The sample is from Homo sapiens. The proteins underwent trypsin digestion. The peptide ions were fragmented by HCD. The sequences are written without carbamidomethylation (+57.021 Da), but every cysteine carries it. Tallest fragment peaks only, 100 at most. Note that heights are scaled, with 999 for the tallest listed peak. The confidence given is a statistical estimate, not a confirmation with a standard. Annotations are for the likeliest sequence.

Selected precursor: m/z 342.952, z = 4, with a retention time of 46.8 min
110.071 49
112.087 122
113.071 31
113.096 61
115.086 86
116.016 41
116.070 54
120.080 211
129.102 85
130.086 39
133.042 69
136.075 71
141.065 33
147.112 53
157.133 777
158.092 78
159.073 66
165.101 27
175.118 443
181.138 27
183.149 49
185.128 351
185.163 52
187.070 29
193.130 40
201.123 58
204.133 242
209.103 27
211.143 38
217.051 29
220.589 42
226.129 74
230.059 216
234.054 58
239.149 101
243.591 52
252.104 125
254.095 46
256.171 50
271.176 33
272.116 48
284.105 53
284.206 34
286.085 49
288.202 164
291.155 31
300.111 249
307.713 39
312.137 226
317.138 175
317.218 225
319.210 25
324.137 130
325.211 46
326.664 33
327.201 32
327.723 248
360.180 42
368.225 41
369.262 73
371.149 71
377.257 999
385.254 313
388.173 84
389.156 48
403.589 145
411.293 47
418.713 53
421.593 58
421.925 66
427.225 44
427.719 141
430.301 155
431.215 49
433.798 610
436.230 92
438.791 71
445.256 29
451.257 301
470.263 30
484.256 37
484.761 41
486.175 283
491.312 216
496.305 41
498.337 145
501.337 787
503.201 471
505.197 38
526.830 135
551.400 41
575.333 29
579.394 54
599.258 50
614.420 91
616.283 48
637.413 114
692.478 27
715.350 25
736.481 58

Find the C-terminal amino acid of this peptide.
Arginine, i.e. R.

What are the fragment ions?
175.12 y1, 288.20 y2, 385.25 y3, 193.13 y3++, 498.34 y4, 327.72 y5++, 377.26 y6++, 433.80 y7++, 491.31 y8++, 526.83 y9++, 403.59 y10+++, 317.14 b2, 159.07 b2++, 388.17 b3, 503.20 b4, 252.10 b4++, 616.28 b5, 715.35 b6, 436.23 b7++, 291.16 b7+++, 158.09 y1-NH3, 271.18 y2-NH3, 368.23 y3-NH3, 637.41 y5-NH3, 319.21 y5-NH3++, 736.48 y6-NH3, 300.11 b2-NH3, 371.15 b3-NH3, 486.18 b4-NH3, 243.59 b4-NH3++, 599.26 b5-NH3, 427.23 b7-H2O++, 427.72 b7-NH3++, 484.26 b8-NH3++, 133.04 a1, 360.18 a3, 183.15 internal-LP-CO, 187.07 internal-AD, 211.14 internal-LP, 369.26 internal-LVR, 112.09 imm(R-NH3), 484.76 b8-NH3++ isotope

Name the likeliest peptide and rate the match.
CRADLVRLPLR
Conf.: secure, 99%

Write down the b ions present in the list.
b2, b3, b4, b5, b6 and b7.

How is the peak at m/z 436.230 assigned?
The signal at m/z 436.230 corresponds to b7++, namely the first 7 residues (CRADLVR), charge 2+.

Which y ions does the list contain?
y1, y2, y3, y4, y5, y6, y7, y8, y9 and y10.